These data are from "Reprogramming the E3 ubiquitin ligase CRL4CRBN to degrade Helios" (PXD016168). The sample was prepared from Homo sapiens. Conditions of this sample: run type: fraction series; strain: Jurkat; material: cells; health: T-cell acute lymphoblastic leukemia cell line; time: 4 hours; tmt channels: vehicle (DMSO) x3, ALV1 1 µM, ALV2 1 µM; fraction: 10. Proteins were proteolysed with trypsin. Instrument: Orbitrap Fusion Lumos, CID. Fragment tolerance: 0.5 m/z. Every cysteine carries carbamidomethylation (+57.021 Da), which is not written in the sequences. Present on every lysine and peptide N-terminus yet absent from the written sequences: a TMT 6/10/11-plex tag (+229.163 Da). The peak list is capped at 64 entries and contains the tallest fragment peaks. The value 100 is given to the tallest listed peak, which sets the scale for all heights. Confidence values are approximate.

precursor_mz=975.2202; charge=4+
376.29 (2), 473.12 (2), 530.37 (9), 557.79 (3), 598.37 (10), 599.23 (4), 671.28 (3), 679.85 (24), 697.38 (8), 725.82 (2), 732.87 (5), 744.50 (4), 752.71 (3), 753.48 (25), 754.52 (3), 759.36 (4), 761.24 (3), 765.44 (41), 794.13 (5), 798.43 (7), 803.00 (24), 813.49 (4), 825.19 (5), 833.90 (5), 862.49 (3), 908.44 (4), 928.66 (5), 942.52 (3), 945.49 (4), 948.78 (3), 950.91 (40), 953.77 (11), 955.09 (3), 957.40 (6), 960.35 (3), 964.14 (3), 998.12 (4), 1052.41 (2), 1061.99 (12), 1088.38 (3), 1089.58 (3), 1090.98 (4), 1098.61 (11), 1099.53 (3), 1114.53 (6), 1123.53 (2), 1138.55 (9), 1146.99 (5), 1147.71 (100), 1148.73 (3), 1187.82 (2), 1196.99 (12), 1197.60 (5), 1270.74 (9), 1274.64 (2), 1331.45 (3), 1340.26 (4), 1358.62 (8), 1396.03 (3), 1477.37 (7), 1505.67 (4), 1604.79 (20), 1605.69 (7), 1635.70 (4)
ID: ASPITNDGEDEFVPSDGLDKDEYTFS[Phospho]PGK
ID confidence: near certain, 98%
Calculated monoisotopic mass: 3896.8490 Da
Mass error: +0.7 ppm
Intensity explained: 70%
Backbone bonds with an ion: 12 of 28
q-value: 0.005
Protein match: DNA topoisomerase 2-beta (TOP2B, Q02880)
Location: 1399-1427
Peak assignments: [(376.29, "y(1)"), (530.37, "y(3)"), (598.37, "b(4)"), (599.23, "b(4) 13C"), (679.85, "b(11)(2+)"), (697.38, "y(4)"), (753.48, "b(12)(2+)"), (765.44, "y(16)(3+)"), (803.00, "b(13)(2+)"), (813.49, "b(6)"), (928.66, "b(7)"), (945.49, "y(6)"), (950.91, "precursor-H3PO4(4+)"), (998.12, "y(13)(2+)"), (1098.61, "y(16)-H3PO4(2+)"), (1114.53, "b(9)"), (1147.71, "y(16)(2+)"), (1196.99, "y(17)(2+)"), (1270.74, "y(18)(2+)"), (1358.62, "b(11)"), (1505.67, "b(12)"), (1604.79, "b(13)"), (1605.69, "b(13) 13C"), (1635.70, "b(26)-H3PO4(2+)")]